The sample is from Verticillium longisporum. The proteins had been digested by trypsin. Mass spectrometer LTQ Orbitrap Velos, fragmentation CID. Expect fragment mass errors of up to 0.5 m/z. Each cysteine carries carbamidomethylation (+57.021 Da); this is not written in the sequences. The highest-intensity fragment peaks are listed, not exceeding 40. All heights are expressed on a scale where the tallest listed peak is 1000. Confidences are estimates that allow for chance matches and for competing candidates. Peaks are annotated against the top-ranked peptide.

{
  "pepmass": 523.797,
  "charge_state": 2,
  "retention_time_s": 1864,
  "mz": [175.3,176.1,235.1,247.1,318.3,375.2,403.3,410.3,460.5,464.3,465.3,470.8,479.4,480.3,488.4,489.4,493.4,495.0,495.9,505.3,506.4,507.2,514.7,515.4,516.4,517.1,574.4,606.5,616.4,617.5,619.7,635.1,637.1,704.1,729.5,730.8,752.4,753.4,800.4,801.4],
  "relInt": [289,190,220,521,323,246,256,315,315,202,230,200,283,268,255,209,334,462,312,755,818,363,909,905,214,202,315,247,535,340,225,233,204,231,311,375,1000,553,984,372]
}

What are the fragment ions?
y8: 800.4
parent-18(2+): 514.7
y6: 616.4
b2: 247.1
y8 iso1: 801.4
b3: 318.3
y7: 729.5
a4: 403.3

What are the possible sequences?
VFALTSPSPK (confidence 99%)

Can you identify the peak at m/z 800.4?
Peak m/z 800.4 -> y8: the last 8 residues (ALTSPSPK), charge 1+.

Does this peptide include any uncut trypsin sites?
The peptide contains none.

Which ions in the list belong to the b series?
b2 and b3.